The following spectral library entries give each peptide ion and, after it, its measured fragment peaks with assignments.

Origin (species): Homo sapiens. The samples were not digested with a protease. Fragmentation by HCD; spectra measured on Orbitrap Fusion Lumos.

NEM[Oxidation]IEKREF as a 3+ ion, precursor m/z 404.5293
110.07,31 115.09,10 120.08,59(F immonium) 129.07,6 129.10,6 129.10,100 130.05,6 130.09,9 136.08,28 140.12,15
141.07,7 143.12,8 146.06,7 147.11,15 155.08,5 157.06,5 159.09,13 159.11,5 166.09,12(y(1)) 171.08,6
173.13,7 175.09,6 178.22,12 183.11,5 185.09,5 185.16,11 186.12,8 187.11,5 187.14,7 188.07,17
189.09,5 195.08,10 195.11,6 200.14,5 201.12,5 207.11,13 215.14,12 218.15,19 221.09,9 226.12,11(y(3)^2+)
226.15,6 230.49,5 240.13,6 243.13,7 248.03,17 265.12,5 283.14,5 284.16,6 287.07,5 290.17,8(y(4)^2+)
293.08,6 305.83,6 310.70,16 334.73,7 342.51,9 345.68,12(y(5)-18^2+) 348.51,21 351.84,6 354.69,7(y(5)^2+) 357.84,16
365.84,38 371.84,15 381.56,8 383.88,10 398.25,6 398.92,5 411.23,11(y(6)^2+) 429.26,10 439.84,8 444.23,6
448.73,14 451.23,13(y(3)) 452.75,6(y(7)-64^2+) 471.26,6 474.73,12 483.26,7 483.30,6 484.75,16(y(7)^2+) 505.79,6 508.26,11
510.79,6 522.26,17 527.31,6 533.80,5 536.98,9 538.30,5 542.31,21 543.29,5 554.26,6 567.31,17
575.30,6 579.33,16(y(4)) 597.30,14 690.36,8(y(5)-18) 708.37,27(y(5)) 718.35,9 735.93,7 736.43,10 821.45,11(y(6)) 831.44,9
Reliability: 99%